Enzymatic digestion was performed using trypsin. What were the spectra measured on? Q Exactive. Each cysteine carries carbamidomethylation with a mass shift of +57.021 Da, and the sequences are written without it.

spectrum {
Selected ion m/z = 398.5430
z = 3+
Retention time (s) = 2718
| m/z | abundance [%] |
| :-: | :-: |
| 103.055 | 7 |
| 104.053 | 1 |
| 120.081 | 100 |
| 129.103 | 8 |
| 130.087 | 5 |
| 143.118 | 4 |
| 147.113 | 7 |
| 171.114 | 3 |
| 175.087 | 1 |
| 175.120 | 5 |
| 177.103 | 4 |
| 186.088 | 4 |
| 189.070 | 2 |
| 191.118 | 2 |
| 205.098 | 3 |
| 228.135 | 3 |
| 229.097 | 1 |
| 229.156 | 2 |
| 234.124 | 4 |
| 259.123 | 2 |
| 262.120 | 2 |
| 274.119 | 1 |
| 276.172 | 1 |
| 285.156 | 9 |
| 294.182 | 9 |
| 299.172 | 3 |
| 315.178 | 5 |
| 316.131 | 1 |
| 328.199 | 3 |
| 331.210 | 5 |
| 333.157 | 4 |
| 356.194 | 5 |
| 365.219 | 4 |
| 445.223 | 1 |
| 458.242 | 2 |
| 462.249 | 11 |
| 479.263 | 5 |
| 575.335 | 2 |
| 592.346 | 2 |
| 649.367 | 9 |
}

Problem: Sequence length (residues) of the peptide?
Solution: Residues: 11.

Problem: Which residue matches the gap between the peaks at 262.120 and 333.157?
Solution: The spacing comes out at 71.037. That corresponds to alanine (A), residue mass 71.037.

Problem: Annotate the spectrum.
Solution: y1 +R (175.12) | y3 +GV (331.21) | y4 +M (462.25) | y5 +L (575.34) | b2 +NF (262.12) | b3 +A (333.16) | y4-NH3 (445.22) | y9-NH3²⁺ (458.24) | b3-NH3 (316.13) | a2 (234.12) | internal-GQ (186.09) | internal-MG (189.07) | immonium M (104.05) | immonium F (120.08)

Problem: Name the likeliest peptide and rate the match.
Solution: NFAGQTLMGVR 99%

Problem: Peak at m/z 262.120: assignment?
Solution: Peak at m/z 262.120, assigned b2: the first 2 residues (NF), charge 1+.